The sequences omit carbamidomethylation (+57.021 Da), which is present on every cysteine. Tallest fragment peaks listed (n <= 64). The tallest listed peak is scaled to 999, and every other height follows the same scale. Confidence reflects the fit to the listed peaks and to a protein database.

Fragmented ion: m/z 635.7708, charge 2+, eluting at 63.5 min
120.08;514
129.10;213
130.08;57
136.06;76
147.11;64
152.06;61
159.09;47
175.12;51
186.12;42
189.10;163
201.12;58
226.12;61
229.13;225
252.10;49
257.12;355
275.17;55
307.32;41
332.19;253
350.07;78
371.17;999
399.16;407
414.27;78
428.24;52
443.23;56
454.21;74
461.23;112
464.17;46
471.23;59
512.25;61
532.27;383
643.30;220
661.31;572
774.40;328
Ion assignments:
- imm(F), 120.08
- y1-H2O, 129.10
- y1-NH3, 130.08
- y1, 147.11
- y2-NH3, 201.12
- b3-H3PO4, 252.10
- y3, 275.17
- y4, 332.19
- b3, 350.07
- b4-H3PO4, 399.16
- y5, 461.23
- b5-H3PO4, 512.25
- y6, 532.27
- y7-H2O, 643.30
- y7, 661.31
- y8, 774.40
Matches:
1. (pyro)-QAS(ph)FLEAEGGAK (0.99)
Mods: cyclisation to pyroglutamate on the N-terminus and phosphorylation on S3
Formula: C52H80N13O22P
Error: -0.6 ppm
Backbone bonds with an ion: 8 of 11
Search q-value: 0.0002

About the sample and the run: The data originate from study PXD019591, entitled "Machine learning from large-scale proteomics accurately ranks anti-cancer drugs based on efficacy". The sample analysed here came from Homo sapiens. Urea lysis, trypsin digestion, Oasis HLB desalting, TiO2 phosphopeptide enrichment; LC-MS/MS on Dionex UltiMate 3000 with Q Exactive Plus, 60 min gradient, data-dependent HCD acquisition. The sample: material: cancer cell line. The digest was prepared with trypsin. Acquisition was done on Q Exactive Plus.